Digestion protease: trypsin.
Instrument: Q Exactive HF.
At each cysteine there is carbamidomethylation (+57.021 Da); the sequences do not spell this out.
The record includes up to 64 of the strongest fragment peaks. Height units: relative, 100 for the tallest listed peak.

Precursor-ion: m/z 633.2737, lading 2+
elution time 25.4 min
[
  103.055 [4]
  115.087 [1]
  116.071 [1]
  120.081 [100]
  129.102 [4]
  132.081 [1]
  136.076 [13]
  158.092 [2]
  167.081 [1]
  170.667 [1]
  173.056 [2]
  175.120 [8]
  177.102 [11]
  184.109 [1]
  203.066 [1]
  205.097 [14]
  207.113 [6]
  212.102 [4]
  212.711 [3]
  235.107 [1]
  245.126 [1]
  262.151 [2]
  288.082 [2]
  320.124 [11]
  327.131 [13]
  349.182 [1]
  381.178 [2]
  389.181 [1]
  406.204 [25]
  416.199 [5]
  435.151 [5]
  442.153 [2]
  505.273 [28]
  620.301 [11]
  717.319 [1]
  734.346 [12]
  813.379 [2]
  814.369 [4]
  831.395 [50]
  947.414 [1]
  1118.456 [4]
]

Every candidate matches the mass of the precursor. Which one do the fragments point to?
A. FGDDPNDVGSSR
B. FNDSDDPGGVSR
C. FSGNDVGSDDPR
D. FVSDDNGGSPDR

The answer is A. Counting the matched b and y ions gives 12 for A, 3 for B, 3 for C and 2 for D.

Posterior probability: 0.99
Identified fragments: 120.081 is Imm-F, 158.092 is y1-NH3, 173.056 is internal GD, 175.120 is y1, 177.102 is a2, 184.109 is internal PN-CO, 205.097 is b2, 212.102 is internal PN, 245.126 is y2-NH3, 262.151 is y2, 288.082 is internal GDD, 320.124 is b3, 327.131 is internal DPN, 349.182 is y3, 389.181 is y4-NH3, 406.204 is y4, 416.199 is y8^2, 435.151 is b4, 505.273 is y5, 620.301 is y6, 717.319 is y7-NH3, 734.346 is y7, 813.379 is y8-H2O, 814.369 is y8-NH3, 831.395 is y8